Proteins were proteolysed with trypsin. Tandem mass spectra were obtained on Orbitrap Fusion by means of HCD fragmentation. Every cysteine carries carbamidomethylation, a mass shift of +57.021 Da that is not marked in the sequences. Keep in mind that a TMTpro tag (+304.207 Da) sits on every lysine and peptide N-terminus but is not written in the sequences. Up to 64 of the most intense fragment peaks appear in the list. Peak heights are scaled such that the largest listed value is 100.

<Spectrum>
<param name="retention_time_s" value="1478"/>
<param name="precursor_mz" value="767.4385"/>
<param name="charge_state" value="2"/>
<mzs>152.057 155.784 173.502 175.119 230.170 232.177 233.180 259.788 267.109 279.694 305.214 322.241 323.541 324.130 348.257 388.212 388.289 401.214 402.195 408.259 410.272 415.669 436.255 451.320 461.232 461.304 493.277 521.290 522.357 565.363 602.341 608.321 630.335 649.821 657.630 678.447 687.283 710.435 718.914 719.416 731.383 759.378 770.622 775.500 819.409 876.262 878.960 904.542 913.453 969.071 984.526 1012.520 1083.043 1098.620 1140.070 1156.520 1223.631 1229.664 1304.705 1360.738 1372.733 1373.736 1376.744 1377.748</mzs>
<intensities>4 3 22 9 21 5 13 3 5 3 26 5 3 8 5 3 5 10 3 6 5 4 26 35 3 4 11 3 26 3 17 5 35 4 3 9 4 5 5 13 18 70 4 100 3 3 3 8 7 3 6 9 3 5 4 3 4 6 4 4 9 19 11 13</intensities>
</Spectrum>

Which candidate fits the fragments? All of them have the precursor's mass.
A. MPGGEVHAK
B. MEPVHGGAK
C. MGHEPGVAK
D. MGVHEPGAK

Answer: C
Matched b and y ions stand at 5 for A, 5 for B, 12 for C and 6 for D.

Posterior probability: 99%
Peak annotations:
775.500  y5
759.378  b4
630.335  b3
451.320  y1
305.214  whole tag
522.357  y2
436.255  b1
731.383  a4
602.341  a3
493.277  b2
1012.520  b7
678.447  y4
324.130  int(GHE)
904.542  y6
913.453  b6
984.526  a7
408.259  a1
267.109  int(HE)
1098.620  y8